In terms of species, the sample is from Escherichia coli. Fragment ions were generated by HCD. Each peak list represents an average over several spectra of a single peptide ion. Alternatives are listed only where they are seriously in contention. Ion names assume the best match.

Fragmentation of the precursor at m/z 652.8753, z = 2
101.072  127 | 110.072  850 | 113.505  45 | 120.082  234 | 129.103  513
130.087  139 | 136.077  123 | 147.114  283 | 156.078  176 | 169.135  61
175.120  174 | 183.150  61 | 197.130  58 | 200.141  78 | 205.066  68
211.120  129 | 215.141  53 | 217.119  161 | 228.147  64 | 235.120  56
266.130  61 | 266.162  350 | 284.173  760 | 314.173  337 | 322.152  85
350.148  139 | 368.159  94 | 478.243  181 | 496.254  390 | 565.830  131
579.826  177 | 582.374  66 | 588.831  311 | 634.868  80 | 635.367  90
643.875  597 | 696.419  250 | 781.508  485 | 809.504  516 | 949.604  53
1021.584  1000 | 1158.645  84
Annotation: 1021.584 [b10], 110.072 [imm H], 284.173 [y2], 643.875 [parent-H2O++], 809.504 [b8], 129.103 [y1-H2O], 781.508 [a8], 496.254 [y4], 266.162 [y2-H2O], 147.114 [y1], 696.419 [b7], 478.243 [y4-H2O], 579.826 [b11++], 130.087 [y1-NH3], 350.148 [int. PDH], 211.120 [b2-NH3], 1158.645 [b11], 582.374 [b6], 228.147 [b2]
Match: ARIAGINIPDHK
Assignment confidence: 99%
Lower-ranked matches: none close
Modifications: none
Molecular formula: C57H97N19O16
Share of listed intensity explained: 72%
Protein match: Small ribosomal subunit protein uS13 (rpsM, P0A7S9)
Species: Escherichia coli
Residues whose order the peaks leave open: A1-R2, I3-I6, P9-D10